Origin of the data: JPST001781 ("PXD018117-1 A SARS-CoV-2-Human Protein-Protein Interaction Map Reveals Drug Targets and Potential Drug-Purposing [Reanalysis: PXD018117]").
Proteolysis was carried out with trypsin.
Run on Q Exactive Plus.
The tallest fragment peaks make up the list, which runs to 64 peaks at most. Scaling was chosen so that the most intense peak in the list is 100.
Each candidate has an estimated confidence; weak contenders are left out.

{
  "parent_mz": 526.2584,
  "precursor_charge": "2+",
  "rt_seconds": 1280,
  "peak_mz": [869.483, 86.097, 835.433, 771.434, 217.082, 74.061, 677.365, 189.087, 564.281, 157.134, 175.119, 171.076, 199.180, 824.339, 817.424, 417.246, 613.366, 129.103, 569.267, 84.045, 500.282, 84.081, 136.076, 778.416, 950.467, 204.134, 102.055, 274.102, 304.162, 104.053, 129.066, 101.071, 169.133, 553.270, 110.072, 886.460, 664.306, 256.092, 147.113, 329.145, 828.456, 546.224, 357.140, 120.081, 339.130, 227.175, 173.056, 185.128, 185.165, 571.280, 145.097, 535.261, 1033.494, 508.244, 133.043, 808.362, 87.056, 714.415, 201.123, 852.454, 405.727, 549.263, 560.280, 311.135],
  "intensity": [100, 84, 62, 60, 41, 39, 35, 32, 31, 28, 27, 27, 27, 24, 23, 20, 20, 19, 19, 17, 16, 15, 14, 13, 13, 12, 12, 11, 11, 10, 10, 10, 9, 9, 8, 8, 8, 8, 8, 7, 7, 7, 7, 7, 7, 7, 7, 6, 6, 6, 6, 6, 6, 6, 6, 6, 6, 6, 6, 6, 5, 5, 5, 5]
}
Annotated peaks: 86.097 = Imm-L/I | 835.433 = y7 | 771.434 = y7-CH4SO | 217.082 = b2 | 74.061 = a1 | 677.365 = y5 | 189.087 = a2 | 564.281 = y4 | 175.119 = y1 | 817.424 = y7-H2O | 417.246 = y3 | 613.366 = y5-CH4SO | 84.045 = Imm-E-H2O | 500.282 = y4-CH4SO | 778.416 = y6 | 950.467 = y8 | 102.055 = Imm-E | 274.102 = b3 | 304.162 = y2 | 104.053 = Imm-M | 886.460 = y8-CH4SO | 256.092 = b3-H2O | 357.140 = b4-H2O | 173.056 = int. DG | 714.415 = y6-CH4SO
Sequence: TDGTLM[Oxidation]IER
Reliability: 99%
Calculated monoisotopic mass: 1050.5016 Da
Mass error: +0.7 ppm
Share of listed intensity explained: 56%
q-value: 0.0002
Neutral mass: 1050.502 Da